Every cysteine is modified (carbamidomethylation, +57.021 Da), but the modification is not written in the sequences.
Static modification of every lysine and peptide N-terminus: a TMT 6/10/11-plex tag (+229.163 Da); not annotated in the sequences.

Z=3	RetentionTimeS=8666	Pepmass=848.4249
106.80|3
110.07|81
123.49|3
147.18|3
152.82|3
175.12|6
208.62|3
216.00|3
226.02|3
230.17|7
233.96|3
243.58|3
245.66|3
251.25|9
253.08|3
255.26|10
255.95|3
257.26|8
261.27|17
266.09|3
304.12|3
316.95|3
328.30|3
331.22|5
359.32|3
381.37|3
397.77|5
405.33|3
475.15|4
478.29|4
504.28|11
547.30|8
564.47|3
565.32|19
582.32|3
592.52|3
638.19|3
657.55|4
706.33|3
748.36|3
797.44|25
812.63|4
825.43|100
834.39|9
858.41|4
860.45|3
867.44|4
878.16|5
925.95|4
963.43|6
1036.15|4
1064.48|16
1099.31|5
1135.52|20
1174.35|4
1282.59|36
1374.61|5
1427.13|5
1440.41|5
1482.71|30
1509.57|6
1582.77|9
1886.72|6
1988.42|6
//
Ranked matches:
1. TFSPYHVSLFATEQSDISER: near certain, 99%
PTMs: only the fixed ones
Formula: C111[13C]4H172N27[15N]O37
Mass error: -0.6 ppm
Share of listed intensity explained: 65%
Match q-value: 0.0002
From protein: Coactosin-like protein (MGAL_10B065648, A0A8B6FSW2)
Location: 288-307
Organism: Mytilus galloprovincialis
Neutral mass: 2542.253 Da
Order taken from the database: P4-Y5, H6-V7, S8-L9, S15-D16, I17-E19
Ions assigned:
- y1+, 175.12
- y4+, 504.28
- y6+, 706.33
- y7+, 834.39
- y8+, 963.43
- y9+, 1064.48
- y10+, 1135.52
- y11+, 1282.59
- y13+, 1482.71
- b1+, 331.22
- b2+, 478.29
- b3+, 565.32
- b5+, 825.43
- b3-H2O+, 547.30
- a5+, 797.44
- imm H, 110.07
- tag ion, 230.17

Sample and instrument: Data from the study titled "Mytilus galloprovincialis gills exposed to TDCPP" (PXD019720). The sample comes from Mytilus galloprovincialis. Sample details: run type: fraction series; material: gills; mixed conditions: control, solvent control (acetone) and TDCPP 10 µg/L at 7 and 28 days; extract: high pH reversed-phase peptide fraction; fraction: fraction 7. The protein sample was treated with trypsin for digestion. Acquisition instrument: LTQ Orbitrap Elite.